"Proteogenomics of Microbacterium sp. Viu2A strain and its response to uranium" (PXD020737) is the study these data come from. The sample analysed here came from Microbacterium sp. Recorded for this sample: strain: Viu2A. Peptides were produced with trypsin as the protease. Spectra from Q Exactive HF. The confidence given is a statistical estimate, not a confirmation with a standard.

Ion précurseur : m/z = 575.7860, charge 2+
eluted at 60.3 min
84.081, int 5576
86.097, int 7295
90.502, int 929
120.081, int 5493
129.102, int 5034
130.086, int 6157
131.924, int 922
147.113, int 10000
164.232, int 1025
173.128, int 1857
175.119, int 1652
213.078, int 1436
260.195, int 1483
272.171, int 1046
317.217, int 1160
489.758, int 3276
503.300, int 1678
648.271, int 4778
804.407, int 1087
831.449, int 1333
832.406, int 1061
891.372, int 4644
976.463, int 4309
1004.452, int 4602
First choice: GDFGRDWGLK
Match confidence: 99%
Modified residues: none | Formula: C52H75N15O15 | Mass error: +0.6 ppm | Explained intensity: 86% | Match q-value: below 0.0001 | Observed mass: 1149.557 Da
Interpreted peaks: {"147.113": "y1", "260.195": "y2", "317.217": "y3", "503.300": "y4", "831.449": "y7", "489.758": "y8++", "648.271": "b6", "891.372": "b8", "1004.452": "b9", "129.102": "y1-H2O", "130.086": "y1-NH3", "976.463": "a9", "84.081": "imm K-NH3", "86.097": "imm L/I", "120.081": "imm F"}